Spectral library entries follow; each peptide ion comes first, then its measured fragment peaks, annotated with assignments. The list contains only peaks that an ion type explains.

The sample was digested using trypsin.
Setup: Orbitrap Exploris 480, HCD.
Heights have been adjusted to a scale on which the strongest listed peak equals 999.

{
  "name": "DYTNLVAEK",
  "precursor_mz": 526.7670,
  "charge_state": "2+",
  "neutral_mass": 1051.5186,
  "peakList": [[102.055,25,"E immonium"],[129.102,123,"y1-18"],[130.086,42,"y1-17"],[136.076,192,"Y immonium"],[147.113,119,"y1"],[216.098,59,"internal TN"],[251.102,999,"a2"],[258.144,42,"y2-18"],[276.155,54,"y2"],[279.097,143,"b2"],[327.205,24,"internal NLV"],[329.182,80,"y3-18"],[347.193,210,"y3"],[362.134,20,"b3-18"],[380.146,29,"b3"],[428.253,24,"y4-18"],[446.260,127,"y4"],[517.762,28,"parent-18^2"],[559.345,88,"y5"],[607.273,21,"b5"],[656.360,21,"y6-17"],[673.387,190,"y6"],[757.408,26,"y7-17"],[774.435,513,"y7"]]
}
Assignment confidence: 0.99

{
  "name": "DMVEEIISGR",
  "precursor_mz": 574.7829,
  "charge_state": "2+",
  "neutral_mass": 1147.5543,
  "peakList": [[102.055,279,"E immonium"],[175.119,595,"y1"],[219.079,622,"a2"],[247.074,750,"b2"],[319.174,215,"y3"],[432.256,305,"y4"],[545.339,268,"y5"],[674.386,475,"y6"],[803.424,999,"y7"],[902.495,399,"y8"]]
}
Assignment confidence: 0.99

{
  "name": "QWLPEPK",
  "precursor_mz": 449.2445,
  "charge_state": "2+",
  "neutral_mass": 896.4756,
  "peakList": [[101.071,111,"a1"],[129.102,714,"y1-18"],[130.086,191,"y1-17"],[147.113,367,"y1"],[159.092,186,"W immonium"],[226.155,148,"y2-18"],[244.165,999,"y2"],[297.134,119,"b2-18"],[410.221,241,"b3-18"],[440.240,395,"parent-18^2"],[470.260,551,"y4"],[583.346,255,"y5"],[636.312,320,"b5-18"]]
}
Assignment confidence: 0.98

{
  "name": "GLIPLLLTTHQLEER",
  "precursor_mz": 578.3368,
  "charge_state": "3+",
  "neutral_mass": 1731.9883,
  "peakList": [[102.056,171,"E immonium"],[110.071,275,"H immonium"],[143.117,641,"a2"],[171.113,469,"b2"],[175.119,384,"y1"],[284.197,150,"b3"],[304.163,202,"y2"],[324.229,419,"internal LIP"],[620.338,352,"y10^2"],[674.347,230,"y5"],[725.402,999,"y12^2"],[811.418,228,"y6"],[912.464,233,"y7"],[1013.493,461,"y8"],[1126.589,323,"y9"],[1239.668,183,"y10"]]
}
Assignment confidence: 0.99